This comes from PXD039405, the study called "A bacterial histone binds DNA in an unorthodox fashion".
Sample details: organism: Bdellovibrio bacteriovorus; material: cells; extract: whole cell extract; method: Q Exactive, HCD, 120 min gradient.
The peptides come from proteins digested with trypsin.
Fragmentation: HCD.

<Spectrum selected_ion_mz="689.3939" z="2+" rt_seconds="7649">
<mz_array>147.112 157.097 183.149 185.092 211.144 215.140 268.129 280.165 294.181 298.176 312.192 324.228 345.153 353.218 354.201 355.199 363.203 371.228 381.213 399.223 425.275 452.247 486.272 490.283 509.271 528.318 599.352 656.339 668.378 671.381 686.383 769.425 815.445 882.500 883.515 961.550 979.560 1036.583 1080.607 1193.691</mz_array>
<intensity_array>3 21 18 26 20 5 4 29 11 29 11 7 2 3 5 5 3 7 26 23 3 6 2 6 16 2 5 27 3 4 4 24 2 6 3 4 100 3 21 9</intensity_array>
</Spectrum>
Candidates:
#1 SPLTPIIFGASFK - 99%
Mods: none
Theoretical neutral mass: 1376.7704 Da
Explained intensity: 92%
Measured neutral mass: 1376.773 Da
Order taken from the database: S1-P2
Identified fragments:
y9 979.560
b3-H2O 280.165
b3 298.176
y6 656.339
b2 185.092
y3 381.213
y7 769.425
b4 399.223
a2 157.097
y10 1080.607
int PL 211.144
int PL-CO 183.149
y5 509.271
int PLT 312.192
y2 294.181
y11 1193.691
int PII 324.228
a4 371.228
y4 452.247
y8 882.500
y9(2+) 490.283
int LT 215.140
int PIIFGA 599.352
y9-H2O 961.550
y1 147.112
y3-H2O 363.203
int LTPI 425.275
int PIIFG 528.318